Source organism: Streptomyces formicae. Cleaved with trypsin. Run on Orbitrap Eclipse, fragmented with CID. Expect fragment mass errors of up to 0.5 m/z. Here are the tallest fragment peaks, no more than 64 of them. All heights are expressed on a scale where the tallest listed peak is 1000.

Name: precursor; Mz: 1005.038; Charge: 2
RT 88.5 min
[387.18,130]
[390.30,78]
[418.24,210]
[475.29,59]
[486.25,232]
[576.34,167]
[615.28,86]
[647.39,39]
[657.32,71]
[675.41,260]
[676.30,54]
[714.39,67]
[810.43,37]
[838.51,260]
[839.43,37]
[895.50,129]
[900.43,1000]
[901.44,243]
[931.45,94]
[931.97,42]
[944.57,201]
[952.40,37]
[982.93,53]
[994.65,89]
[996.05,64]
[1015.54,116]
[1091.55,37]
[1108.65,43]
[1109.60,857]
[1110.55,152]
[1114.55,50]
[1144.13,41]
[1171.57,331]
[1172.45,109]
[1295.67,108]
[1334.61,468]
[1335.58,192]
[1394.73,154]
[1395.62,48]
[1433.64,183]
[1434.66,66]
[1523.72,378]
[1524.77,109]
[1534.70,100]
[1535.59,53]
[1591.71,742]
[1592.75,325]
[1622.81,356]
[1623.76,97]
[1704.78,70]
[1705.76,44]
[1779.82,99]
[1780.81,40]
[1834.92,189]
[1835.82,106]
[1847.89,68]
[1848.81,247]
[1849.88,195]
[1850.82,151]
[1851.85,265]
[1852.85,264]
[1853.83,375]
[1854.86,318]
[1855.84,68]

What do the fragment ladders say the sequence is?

Since the precursor at m/z 1005.038 has charge 2+, its neutral mass is 2008.061 Da.

y ladder, read from the C-terminal end, beginning with water plus a proton (19.018):
y? 387.18: +368.16 = a gap, not read here
y? 486.25: +99.07 = V
y? 615.28: +129.03 = E
y? 714.39: +99.11 = V
y? 900.43: +186.04 = W
y? 1015.54: +115.11 = D
y? 1114.55: +99.01 = V
y? 1171.57: +57.02 = G
y? 1334.61: +163.04 = Y
y? 1433.64: +99.03 = V
y? 1534.70: +101.06 = T
y? 1591.71: +57.01 = G
Last y ion to whole peptide (MH+): 417.36 = L/I with the terminal +304.21

The b series goes from the N-terminus, and its starting value is a proton (1.007):
b1 418.24: +417.23 = L/I with the terminal +304.21
b2 475.29: +57.05 = G
b3 576.34: +101.05 = T
b4 675.41: +99.07 = V
b5 838.51: +163.10 = Y
b6 895.50: +56.99 = G
b7 994.65: +99.15 = V
b8 1109.60: +114.95 = D
b9 1295.67: +186.07 = W
b10 1394.73: +99.06 = V
b11 1523.72: +128.99 = E
b12 1622.81: +99.09 = V
b14 1834.92: +212.11 = a gap, perhaps D + P, or L/I + V
Between the last b ion and the whole peptide (MH+ - H2O): 156.14 = R

Putting the steps together: [TMTpro]-LGTVYGVDWVEV(212.11 Da)R. This is not a full sequence. I and L are not distinguished.

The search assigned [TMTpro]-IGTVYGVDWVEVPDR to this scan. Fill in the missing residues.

PD accounts for the 212.11 gap (calc. 212.080).
Whole peptide: calculated 2008.059 Da, measured 2008.061.

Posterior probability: 0.99
Peaks accounted for: 900.43 y7, 1109.60 b8, 1591.71 y14, 1334.61 y11, 1523.72 b11, 1622.81 b12, 1171.57 y10, 1592.75 y14 13C, 675.41 b4, 838.51 b5, 901.44 y7 13C, 486.25 y4, 418.24 b1, 1335.58 y11 13C, 1834.92 b14, 1433.64 y12, 576.34 b3, 1394.73 b10, 1110.55 b8 13C, 387.18 y3, 895.50 b6, 1015.54 y8, 1172.45 y10 13C, 1524.77 b11 13C, 1295.67 b9, 1835.82 b14 13C, 1534.70 y13, 1623.76 b12 13C, 994.65 b7, 615.28 y5, 390.30 a1, 657.32 b4-H2O, 714.39 y6, 1434.66 y12 13C, 996.05 precursor-H2O++, 475.29 b2, 676.30 b4 13C, 1535.59 y13 13C, 1114.55 y9, 1395.62 b10 13C, 647.39 a4, 839.43 b5 13C, 1091.55 b8-H2O, 810.43 a5